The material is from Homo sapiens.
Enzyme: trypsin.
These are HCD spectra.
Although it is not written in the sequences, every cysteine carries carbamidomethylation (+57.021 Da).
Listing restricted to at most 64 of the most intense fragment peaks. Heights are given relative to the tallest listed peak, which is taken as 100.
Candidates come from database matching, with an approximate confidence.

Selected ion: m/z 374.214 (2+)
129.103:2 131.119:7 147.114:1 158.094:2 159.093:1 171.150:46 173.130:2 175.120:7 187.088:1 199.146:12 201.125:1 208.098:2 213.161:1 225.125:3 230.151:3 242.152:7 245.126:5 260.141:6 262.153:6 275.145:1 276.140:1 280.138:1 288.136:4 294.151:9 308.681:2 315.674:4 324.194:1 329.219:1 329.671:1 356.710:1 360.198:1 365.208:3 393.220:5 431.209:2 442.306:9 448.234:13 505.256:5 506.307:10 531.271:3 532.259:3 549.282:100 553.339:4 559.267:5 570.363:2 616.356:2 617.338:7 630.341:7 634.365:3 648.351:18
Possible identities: {"VVTWSR": "firm, 99%"}
Modified residues: none
Chemical formula: C34H54N10O9
Calculated mass: 746.4075 Da
Bond coverage: 5 of 5
From protein: Microprocessor complex subunit DGCR8 (DGCR8, Q8WYQ5)
Residues: 326-331
Precursor neutral mass: 746.413 Da
Order not shown by the fragments: none
Peak annotations:
- y1-NH3, 158.094
- immonium W, 159.093
- a2, 171.150
- int(VT-CO), 173.130
- y1, 175.120
- b2, 199.146
- int(VT), 201.125
- y2-NH3, 245.126
- int(TW-CO), 260.141
- y2, 262.153
- y4++, 275.145
- int(TW), 288.136
- y5-H2O++, 315.674
- parent-H2O++, 365.208
- y3-NH3, 431.209
- y3, 448.234
- y4-H2O, 531.271
- y4-NH3, 532.259
- y4, 549.282
- y5-H2O, 630.341
- y5, 648.351